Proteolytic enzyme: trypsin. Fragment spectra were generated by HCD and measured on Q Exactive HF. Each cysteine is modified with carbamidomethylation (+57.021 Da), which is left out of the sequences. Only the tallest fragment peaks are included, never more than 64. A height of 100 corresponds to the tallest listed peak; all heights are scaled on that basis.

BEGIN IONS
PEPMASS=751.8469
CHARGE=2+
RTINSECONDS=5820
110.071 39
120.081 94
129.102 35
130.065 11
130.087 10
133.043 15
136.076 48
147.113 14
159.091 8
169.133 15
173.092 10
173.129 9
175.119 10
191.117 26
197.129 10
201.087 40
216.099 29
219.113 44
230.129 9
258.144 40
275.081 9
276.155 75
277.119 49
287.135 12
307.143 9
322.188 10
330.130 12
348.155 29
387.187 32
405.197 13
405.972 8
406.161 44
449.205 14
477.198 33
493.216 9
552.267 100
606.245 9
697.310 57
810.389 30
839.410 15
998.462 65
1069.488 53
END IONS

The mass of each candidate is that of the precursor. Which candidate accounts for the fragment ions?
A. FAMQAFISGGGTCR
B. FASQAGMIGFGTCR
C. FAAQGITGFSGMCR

B, FASQAGMIGFGTCR. Ion types: b and y; matched: 3 for A, 7 for B and 2 for C.

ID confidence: near certain, 99%
Annotated peaks: Imm-F at 120.081 | y9 at 998.462 | y6 at 697.310 | y10 at 1069.488 | b2 at 219.113 | y7 at 810.389 | a2 at 191.117 | Imm-C(cam) at 133.043 | internal ASQ at 287.135 | y1 at 175.119 | y4 at 493.216